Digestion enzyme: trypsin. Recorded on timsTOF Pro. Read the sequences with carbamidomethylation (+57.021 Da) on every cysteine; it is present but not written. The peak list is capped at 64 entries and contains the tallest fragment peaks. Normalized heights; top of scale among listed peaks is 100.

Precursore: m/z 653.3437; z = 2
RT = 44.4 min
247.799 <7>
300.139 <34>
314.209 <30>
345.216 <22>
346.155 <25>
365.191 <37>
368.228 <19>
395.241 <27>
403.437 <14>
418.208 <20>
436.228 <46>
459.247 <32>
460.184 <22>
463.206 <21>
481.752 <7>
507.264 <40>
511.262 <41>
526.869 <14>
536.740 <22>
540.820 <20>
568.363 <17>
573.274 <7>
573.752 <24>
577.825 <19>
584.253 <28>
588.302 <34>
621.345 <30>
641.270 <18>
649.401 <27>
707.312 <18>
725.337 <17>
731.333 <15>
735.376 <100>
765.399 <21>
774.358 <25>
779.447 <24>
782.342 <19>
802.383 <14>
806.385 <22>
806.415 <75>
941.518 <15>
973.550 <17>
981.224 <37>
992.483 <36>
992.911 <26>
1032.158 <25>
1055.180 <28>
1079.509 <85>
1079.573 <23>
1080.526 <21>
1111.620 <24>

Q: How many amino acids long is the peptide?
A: Its length is 12 residues.

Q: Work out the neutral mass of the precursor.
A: 1304.673 Da. Working: subtract the proton mass 1.00728 from the m/z, then multiply by 2.

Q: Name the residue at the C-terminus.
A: Lysine (K)

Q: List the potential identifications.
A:
  ILSWADIAASMK (0.99)

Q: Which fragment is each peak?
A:
314.21: b3+
365.19: y3+
436.23: y4+
460.18: internal SWAD
507.26: y5+
588.30: y11-NH3++
735.38: y7+
806.42: y8+
941.52: b9+
992.48: y9+

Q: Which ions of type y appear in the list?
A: y3, y4, y5, y7, y8 and y9.

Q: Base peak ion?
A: That peak, m/z 735.376, is y7+: the last 7 residues (DIAASMK), charge 1+.